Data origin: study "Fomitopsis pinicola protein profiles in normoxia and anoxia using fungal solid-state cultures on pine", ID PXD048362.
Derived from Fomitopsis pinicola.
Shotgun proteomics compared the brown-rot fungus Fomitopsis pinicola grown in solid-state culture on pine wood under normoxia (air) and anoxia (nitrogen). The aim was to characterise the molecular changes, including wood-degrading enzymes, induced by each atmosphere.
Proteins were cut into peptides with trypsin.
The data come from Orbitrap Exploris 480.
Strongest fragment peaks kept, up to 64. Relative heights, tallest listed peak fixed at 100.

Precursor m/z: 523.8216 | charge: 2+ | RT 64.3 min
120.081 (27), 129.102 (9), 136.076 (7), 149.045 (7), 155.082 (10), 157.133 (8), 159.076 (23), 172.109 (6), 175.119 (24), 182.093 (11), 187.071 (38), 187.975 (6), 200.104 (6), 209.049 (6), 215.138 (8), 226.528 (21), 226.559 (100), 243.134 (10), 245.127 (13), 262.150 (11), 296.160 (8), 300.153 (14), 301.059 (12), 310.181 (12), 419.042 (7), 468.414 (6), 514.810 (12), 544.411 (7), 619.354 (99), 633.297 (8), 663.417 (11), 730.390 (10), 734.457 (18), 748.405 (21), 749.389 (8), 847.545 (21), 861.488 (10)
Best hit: QALAYILVR
Probability correct: 99%
PTMs: none | Theoretical neutral mass: 1045.6284 Da | Precursor mass error: +0.2 ppm | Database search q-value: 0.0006
What each peak is: y1 175.119 | y5 663.417 | y6 734.457 | y7 847.545 | b2 200.104 | b2-18 182.093 | b3-17 296.160 | a2 172.109 | precursor-18^2 514.810 | Imm-Y 136.076